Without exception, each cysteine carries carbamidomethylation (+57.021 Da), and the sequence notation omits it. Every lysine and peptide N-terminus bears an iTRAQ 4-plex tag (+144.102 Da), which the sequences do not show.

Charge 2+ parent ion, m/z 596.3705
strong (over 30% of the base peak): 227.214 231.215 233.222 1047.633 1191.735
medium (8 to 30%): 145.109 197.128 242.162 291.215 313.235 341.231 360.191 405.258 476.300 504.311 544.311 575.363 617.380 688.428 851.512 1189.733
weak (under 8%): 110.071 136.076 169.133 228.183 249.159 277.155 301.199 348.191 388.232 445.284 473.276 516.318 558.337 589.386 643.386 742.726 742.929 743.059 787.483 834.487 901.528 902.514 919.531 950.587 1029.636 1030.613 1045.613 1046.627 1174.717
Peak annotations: y1 +K at 291.22 | y2 +N at 405.26 | y4 +AV at 575.36 | y6 +YL at 851.51 | y7 +V at 950.59 | b1 +P at 242.16 | b2 +V at 341.23 | b4 +YL at 617.38 | b6 +AV at 787.48 | b7 +N at 901.53 | y2-NH3 at 388.23 | y4-NH3 at 558.34 | y6-NH3 at 834.49 | a2 at 313.24 | a3 at 476.30 | a4 at 589.39 | precursor at 1191.74 | int YLA at 348.19 | imm. Y at 136.08 | cleaved tag at 145.11
Top hit: PVYLAVNK
Confidence: 99%
Modified residues: only the fixed ones; Error: -0.2 ppm; Explained intensity: 47%; Backbone bonds with an ion: 5 of 7; Organism: Neisseria gonorrhoeae

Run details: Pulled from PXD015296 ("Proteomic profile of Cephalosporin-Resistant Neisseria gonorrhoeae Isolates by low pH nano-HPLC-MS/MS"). Sample origin: Neisseria gonorrhoeae. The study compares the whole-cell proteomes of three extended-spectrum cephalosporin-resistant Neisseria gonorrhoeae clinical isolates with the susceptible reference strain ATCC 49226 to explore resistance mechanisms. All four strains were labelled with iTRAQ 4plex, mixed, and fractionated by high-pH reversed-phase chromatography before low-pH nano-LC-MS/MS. The sample: material: cells; medium: GC agar; time: 20 h growth; extract: whole-cell lysate, tryptic peptides; itraq channels: reference strain ATCC 49226 (114) and three cephalosporin-resistant clinical isolates (115, 116, 117). enzyme=trypsin. MS instrument: Q Exactive.